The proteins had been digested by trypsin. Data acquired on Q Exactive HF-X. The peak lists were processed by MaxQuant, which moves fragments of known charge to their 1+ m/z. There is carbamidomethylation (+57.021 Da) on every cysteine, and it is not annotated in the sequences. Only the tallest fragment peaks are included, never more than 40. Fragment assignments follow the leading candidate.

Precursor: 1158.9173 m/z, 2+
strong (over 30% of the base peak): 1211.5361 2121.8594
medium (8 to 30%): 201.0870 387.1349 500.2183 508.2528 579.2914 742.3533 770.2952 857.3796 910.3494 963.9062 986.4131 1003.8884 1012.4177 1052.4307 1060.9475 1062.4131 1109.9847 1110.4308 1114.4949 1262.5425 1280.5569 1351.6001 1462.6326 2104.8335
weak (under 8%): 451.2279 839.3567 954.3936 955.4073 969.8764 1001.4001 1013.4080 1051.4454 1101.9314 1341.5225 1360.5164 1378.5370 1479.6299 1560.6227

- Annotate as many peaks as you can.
  b2 at 201.0870; y3 at 451.2279; y4 at 508.2528; y5 at 579.2914; y6 at 742.3533; b7-H3PO4 at 770.2952; y7 at 857.3796; y8 at 986.4131; y9 at 1114.4949; y10 at 1211.5361; y11-H3PO4 at 1280.5569; y12-H3PO4 at 1351.6001; y11-H2O at 1360.5164; y11 at 1378.5370; y13-NH3 at 1560.6227

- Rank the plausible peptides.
  AEENT[Phospho]DQAS[Phospho]PQEDYAGFER (near certain)